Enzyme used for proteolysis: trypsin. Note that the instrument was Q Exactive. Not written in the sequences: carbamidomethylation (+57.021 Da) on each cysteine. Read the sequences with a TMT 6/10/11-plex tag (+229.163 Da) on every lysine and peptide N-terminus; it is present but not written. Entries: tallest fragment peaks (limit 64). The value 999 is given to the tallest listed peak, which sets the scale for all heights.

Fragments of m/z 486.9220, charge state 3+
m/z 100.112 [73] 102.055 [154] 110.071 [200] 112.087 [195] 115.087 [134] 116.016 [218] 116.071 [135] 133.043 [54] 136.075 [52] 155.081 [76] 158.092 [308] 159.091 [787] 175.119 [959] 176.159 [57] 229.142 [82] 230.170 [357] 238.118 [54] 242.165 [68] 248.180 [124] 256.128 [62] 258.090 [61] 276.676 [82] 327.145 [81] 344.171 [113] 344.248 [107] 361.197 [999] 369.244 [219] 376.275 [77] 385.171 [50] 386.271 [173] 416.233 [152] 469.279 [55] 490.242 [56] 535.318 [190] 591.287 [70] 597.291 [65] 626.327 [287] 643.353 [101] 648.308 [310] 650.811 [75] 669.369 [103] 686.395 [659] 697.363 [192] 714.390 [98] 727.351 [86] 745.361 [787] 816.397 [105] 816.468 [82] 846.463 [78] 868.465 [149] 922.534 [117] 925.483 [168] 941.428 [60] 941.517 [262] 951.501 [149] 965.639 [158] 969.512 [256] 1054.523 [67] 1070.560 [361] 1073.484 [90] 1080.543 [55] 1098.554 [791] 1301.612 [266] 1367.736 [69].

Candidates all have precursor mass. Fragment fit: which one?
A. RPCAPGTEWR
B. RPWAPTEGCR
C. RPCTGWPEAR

The answer is RPCAPGTEWR, option A. The number of matched b and y ions is 15 for A, 4 for B and 6 for C.

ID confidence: confident
Marked peaks:
- 102.06: immonium E
- 112.09: immonium R-NH3
- 133.04: immonium C(cam)
- 155.08: int PG
- 158.09: y1-NH3
- 159.09: immonium W
- 175.12: y1
- 230.17: intact tag
- 238.12: int PGT-H2O
- 242.17: b2^2
- 256.13: int PGT
- 258.09: int PC
- 344.17: y2-NH3
- 361.20: y2
- 385.17: int PGTE
- 386.27: b1
- 490.24: y3
- 591.29: y4
- 626.33: b3-NH3
- 643.35: b3
- 648.31: y5
- 686.40: a4
- 697.36: b4-NH3
- 714.39: b4
- 727.35: y6-H2O
- 745.36: y6
- 816.40: y7
- 868.47: b6
- 941.52: a7
- 951.50: b7-H2O
- 969.51: b7
- 1070.56: a8
- 1073.48: y9
- 1080.54: b8-H2O
- 1098.55: b8